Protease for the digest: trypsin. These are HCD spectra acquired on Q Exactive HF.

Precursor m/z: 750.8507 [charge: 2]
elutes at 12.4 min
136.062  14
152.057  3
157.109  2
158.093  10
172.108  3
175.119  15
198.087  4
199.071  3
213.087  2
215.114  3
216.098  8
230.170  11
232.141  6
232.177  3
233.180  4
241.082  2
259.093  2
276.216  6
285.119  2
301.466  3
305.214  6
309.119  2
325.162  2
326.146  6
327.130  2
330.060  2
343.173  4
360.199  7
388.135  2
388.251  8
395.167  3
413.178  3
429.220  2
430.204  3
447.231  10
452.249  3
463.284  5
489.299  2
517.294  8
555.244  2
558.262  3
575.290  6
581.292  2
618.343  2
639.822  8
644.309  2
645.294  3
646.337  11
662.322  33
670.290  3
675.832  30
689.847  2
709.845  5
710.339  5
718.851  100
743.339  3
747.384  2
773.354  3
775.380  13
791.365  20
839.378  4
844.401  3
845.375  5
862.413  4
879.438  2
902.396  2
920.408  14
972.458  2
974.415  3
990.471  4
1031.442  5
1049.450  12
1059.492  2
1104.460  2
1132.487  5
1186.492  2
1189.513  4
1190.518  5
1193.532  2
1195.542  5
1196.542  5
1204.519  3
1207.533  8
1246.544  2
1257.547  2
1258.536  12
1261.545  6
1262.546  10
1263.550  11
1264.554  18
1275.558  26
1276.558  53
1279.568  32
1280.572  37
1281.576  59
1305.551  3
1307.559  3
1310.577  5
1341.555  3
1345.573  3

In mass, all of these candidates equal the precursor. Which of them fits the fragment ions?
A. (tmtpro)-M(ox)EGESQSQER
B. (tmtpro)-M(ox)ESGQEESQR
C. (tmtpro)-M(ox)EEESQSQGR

Result: C, (tmtpro)-M(ox)EEESQSQGR. Matched b and y ions: 5 for A, 5 for B and 13 for C.

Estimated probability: 0.99
Annotation: 157.109 y1-18, 158.093 y1-17, 175.119 y1, 215.114 y2-17, 232.141 y2, 305.214 whole tag, 343.173 y3-17, 360.199 y3, 388.135 int. EEE, 429.220 y4-18, 430.204 y4-17, 447.231 y4, 452.249 b1, 517.294 b2-64, 558.262 y5-17, 575.290 y5, 581.292 b2, 644.309 y6-18, 645.294 y6-17, 646.337 b3-64, 662.322 y6, 710.339 b3, 718.851 prec-64^2, 773.354 y7-18, 775.380 b4-64, 791.365 y7, 839.378 b4, 862.413 b5-64, 902.396 y8-18, 920.408 y8, 990.471 b6-64, 1031.442 y9-18, 1049.450 y9